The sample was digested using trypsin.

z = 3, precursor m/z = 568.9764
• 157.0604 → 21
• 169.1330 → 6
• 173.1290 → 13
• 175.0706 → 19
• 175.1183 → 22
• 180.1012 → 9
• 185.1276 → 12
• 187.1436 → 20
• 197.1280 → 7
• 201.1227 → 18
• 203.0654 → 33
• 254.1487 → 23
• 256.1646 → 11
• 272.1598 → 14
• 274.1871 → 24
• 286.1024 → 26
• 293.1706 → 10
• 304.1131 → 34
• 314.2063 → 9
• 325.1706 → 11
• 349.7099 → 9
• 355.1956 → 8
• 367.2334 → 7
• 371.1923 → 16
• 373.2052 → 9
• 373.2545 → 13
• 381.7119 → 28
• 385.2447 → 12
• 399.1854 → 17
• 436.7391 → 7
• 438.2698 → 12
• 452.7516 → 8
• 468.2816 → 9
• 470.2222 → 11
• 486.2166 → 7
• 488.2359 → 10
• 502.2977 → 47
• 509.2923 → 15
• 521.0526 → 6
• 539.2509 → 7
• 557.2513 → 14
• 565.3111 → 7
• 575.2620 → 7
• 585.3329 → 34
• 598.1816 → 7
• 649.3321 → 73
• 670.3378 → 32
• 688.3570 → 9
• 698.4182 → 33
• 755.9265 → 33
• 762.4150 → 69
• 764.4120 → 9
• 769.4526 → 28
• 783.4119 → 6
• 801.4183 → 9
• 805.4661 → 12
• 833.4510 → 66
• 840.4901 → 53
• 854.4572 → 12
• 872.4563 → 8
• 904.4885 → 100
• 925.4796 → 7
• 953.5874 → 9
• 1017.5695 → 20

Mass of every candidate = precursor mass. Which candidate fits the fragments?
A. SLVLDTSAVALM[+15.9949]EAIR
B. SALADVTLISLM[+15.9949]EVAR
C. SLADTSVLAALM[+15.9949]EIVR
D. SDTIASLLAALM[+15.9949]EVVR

Choose D, SDTIASLLAALM[+15.9949]EVVR. b and y ions that find a matching peak: 2 for A, 2 for B, 6 for C and 18 for D.

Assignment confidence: confident
Fragment assignments:
* 175.1183 = y1
* 274.1871 = y2
* 373.2545 = y3
* 502.2977 = y4
* 649.3321 = y5
* 325.1706 = y5++
* 762.4150 = y6
* 381.7119 = y6++
* 833.4510 = y7
* 904.4885 = y8
* 452.7516 = y8++
* 1017.5695 = y9
* 509.2923 = y9++
* 203.0654 = b2
* 304.1131 = b3
* 488.2359 = b5
* 575.2620 = b6
* 688.3570 = b7
* 585.3329 = y5-CH4SO
* 293.1706 = y5-CH4SO++
* 698.4182 = y6-CH4SO
* 349.7099 = y6-CH4SO++
* 769.4526 = y7-CH4SO
* 840.4901 = y8-CH4SO
* 286.1024 = b3-H2O
* 399.1854 = b4-H2O
* 470.2222 = b5-H2O
* 557.2513 = b6-H2O
* 670.3378 = b7-H2O
* 854.4572 = b9-H2O
* 175.0706 = a2
* 173.1290 = SL-CO internal
* 185.1276 = IA internal
* 201.1227 = SL internal
* 254.1487 = IAS-H2O internal
* 256.1646 = LAA internal
* 272.1598 = IAS internal
* 314.2063 = SLL internal
* 373.2052 = TIAS internal
* 385.2447 = IASL internal